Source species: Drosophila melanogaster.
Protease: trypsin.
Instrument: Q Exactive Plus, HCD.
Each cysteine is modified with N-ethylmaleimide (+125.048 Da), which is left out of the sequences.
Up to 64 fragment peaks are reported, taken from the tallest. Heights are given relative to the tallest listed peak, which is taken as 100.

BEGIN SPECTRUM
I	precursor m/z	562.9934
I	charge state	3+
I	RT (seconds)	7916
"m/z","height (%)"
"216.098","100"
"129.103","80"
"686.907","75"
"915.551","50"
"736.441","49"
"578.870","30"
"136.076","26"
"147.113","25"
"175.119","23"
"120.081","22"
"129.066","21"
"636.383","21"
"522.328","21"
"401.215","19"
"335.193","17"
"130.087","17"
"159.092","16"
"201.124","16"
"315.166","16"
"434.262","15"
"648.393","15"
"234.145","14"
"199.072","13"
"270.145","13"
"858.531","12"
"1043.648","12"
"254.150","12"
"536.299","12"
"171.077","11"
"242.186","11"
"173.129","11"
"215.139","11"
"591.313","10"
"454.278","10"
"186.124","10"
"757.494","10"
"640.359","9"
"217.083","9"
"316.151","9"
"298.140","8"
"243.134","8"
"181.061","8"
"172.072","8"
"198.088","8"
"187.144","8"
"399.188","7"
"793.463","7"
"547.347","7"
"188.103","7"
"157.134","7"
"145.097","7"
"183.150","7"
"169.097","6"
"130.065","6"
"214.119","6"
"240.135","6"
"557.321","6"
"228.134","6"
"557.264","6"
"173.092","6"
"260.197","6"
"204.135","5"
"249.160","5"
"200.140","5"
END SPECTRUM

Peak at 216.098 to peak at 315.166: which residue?
The interval measures 99.068 and matches valine (V), residue mass 99.068.

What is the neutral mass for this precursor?
The expression (m/z − 1.00728) × 3 evaluates to 1685.958 Da.

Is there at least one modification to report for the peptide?
Nope.

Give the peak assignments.
216.098 b_2, 129.103 y_1-H2O, 686.907 y_13++, 915.551 y_9, 736.441 y_14++, 578.870 y_11++, 147.113 y_1, 636.383 y_12++, 522.328 y_10++, 335.193 y_3, 130.087 y_1-NH3, 201.124 internal VT, 315.166 b_3, 434.262 y_4, 648.393 y_6, 234.145 y_2, 199.072 b_2-NH3, 858.531 y_8, 1043.648 y_10, 242.186 internal IK, 173.129 internal VT-CO, 215.139 internal IT, 186.124 internal KG, 217.083 internal TD, 316.151 internal VTD, 298.140 b_3-NH3, 198.088 b_2-H2O, 187.144 internal IT-CO, 399.188 b_4-NH3, 793.463 y_15++, 547.347 y_5, 188.103 a_2, 214.119 internal NV, 557.321 prec-NH3+++

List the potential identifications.
TNVTDIKGPITIVTSK, 0.99

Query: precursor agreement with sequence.
Computed m/z 562.9927, giving +1.2 ppm error.

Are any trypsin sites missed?
No cut occurred after K7, so the count is 1.

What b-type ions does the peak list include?
b2 and b3.